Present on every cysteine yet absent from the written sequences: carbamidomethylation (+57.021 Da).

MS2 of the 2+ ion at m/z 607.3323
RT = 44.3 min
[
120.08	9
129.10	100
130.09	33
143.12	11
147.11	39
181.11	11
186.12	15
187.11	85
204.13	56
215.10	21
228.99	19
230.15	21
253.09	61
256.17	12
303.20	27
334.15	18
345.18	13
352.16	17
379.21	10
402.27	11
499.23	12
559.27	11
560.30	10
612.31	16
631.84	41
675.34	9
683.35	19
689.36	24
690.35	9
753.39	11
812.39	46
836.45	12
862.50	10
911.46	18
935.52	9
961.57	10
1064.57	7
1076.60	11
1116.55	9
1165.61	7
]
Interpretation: HDVFLAEVVGK
Conf.: secure, 99%
PTMs: none; Chemical formula: C56H88N14O16; Calculated monoisotopic mass: 1212.6503 Da; Explained intensity: 73%; Bonds covered: 10 of 10; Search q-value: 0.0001; Observed mass: 1212.650 Da; Order not fixed by the main ion series: none
Peak labels: imm. F = 120.08; y1-18 = 129.10; y1-17 = 130.09; y1 = 147.11; y2-18 = 186.12; y2-17 = 187.11; y2 = 204.13; int(DV) = 215.10; b2 = 253.09; int(VVG) = 256.17; y3 = 303.20; b3-18 = 334.15; b3 = 352.16; y4 = 402.27; b4 = 499.23; b5 = 612.31; b6 = 683.35; b7 = 812.39; y8 = 862.50; b8 = 911.46; y9 = 961.57; y10 = 1076.60

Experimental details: Sample conditions: organism: Metallosphaera javensis; material: whole cells; treatment: none (host monoculture). Digestion protease: trypsin. Spectra from Orbitrap Exploris 480, fragmentation method HCD.